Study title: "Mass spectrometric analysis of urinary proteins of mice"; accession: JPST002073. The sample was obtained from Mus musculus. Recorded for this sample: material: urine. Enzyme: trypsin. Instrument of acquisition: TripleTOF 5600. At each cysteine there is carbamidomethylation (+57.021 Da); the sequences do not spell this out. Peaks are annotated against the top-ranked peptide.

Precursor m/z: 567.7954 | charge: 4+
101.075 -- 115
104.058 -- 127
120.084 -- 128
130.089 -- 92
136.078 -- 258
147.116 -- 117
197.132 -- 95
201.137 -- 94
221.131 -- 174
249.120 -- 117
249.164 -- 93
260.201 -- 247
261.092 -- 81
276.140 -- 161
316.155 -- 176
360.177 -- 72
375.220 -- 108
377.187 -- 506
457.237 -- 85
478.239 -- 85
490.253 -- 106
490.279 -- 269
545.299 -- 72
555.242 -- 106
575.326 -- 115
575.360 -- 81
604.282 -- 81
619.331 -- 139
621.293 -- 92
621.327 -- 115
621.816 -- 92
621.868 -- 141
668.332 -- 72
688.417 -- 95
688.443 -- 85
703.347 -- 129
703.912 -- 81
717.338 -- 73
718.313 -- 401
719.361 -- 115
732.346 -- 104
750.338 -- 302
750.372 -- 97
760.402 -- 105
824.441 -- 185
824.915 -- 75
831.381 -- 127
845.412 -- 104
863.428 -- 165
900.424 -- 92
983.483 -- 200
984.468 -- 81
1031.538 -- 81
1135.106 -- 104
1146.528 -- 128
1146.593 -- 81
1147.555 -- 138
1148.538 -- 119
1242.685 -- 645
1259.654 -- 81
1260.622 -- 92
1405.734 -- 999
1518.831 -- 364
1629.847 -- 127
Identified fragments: y1 at 147.116; y2 at 260.201; y3 at 375.220; y6 at 688.417; y11 at 1242.685; y12 at 1405.734; y13 at 1518.831; y14++ at 824.441; b2 at 249.120; b3 at 377.187; b6 at 750.338; b7 at 863.428; y1-NH3 at 130.089; y14-H2O at 1629.847; b5-NH3 at 604.282; b6-H2O at 732.346; b7-H2O at 845.412; a2 at 221.131; internal ME at 261.092; internal LYGR at 490.279; F immonium at 120.084; Y immonium at 136.078
Interpretation: TFQLMELYGREPDLSLDIK - near certain
PTMs: none
Chemical formula: C102H162N24O32S
Mass error: +0.8 ppm
Bond coverage: 10 of 18
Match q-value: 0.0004
Protein match: Major urinary protein 3 (Mup3, P04939)
Residues: 135-153
Organism: Mus musculus
Precursor neutral mass: 2267.152 Da
Order not shown by the fragments: T1-F2, L4-M5, G9-D13, L14-L16